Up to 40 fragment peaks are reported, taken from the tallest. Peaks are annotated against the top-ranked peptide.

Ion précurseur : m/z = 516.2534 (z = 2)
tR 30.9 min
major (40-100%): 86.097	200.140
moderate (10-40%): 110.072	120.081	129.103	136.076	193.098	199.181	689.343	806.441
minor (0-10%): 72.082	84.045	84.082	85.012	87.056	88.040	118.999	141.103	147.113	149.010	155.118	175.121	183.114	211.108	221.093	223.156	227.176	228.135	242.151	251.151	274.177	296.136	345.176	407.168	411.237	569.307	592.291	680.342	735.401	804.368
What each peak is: y1 at 175.121, y5 at 592.291, y6 at 689.343, y6++ at 345.176, y7 at 804.368, b2 at 228.135, b2-NH3 at 211.108, a1 at 87.056, a2 at 200.140, immonium L/I at 86.097, immonium D at 88.040
Proposed peptides: {"NIDPTAMNR": "very strong, 99%"}
Modifications: none | Elemental formula: C41H70N14O15S | Matched intensity: 49% | Bonds covered: 4 of 8

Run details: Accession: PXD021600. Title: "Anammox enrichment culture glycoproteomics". Organisms in this study: Candidatus Kuenenia stuttgartensis and Candidatus Brocadia sapporoensis. The sample: material: enrichment culture biomass. Digestion: trypsin. The instrument was Q Exactive, and the fragmentation method was HCD.